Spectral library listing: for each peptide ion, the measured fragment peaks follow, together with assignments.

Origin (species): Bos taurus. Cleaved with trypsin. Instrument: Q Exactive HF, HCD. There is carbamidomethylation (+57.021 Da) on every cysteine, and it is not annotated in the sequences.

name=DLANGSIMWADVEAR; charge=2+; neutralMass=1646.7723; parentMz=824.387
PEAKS
1491.784   14%
1473.759   18%
1420.662   16%
1370.649   15%
1349.626   34%
1288.679   16%
1234.587   18% y11
1189.571   27%
1177.558   21% y10
1090.533   25% y9
1069.605   64%
1068.604   45%
1033.549   16%
1020.036   16%
1019.509   24%
1010.480   15%
977.446   59% y8
975.489   20%
974.487   18%
969.536   29%
846.411   49% y7
815.427   25%
802.425   79%
801.923   20%
660.331   25% y6
579.273   100%
474.267   18% y4
458.305   23%
230.114   34%
229.118   47% b2
201.123   67% a2
199.181   15%
197.128   24%
175.119   62% y1
169.134   19%
147.113   14%
136.076   16%
129.102   15%
120.081   23%
110.071   25%
Match probability: 99%

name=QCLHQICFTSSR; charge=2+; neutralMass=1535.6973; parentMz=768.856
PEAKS
1248.618   22% y10
1135.525   47% y9
1082.609   17%
1019.444   22%
1011.564   57%
1010.561   55%
1009.563   28%
998.471   68% y8
953.541   23%
882.506   57%
881.500   34%
870.414   48% y7
831.451   31%
783.434   94%
782.431   81%
781.427   36%
760.345   87% parent-NH3^2
759.850   49% parent-H2O^2
757.329   43% y6
726.414   28%
725.411   28%
675.866   100%
675.365   69%
674.867   22%
650.269   22% b5-NH3
590.330   26%
589.833   17%
568.280   29%
522.210   16% b4-NH3
494.218   16%
468.226   30%
467.224   19%
339.166   21%
311.170   21%
289.097   18% b2
226.118   17%
175.119   35% y1
171.076   30%
129.102   17%
110.071   33% immonium H
Match probability: 99%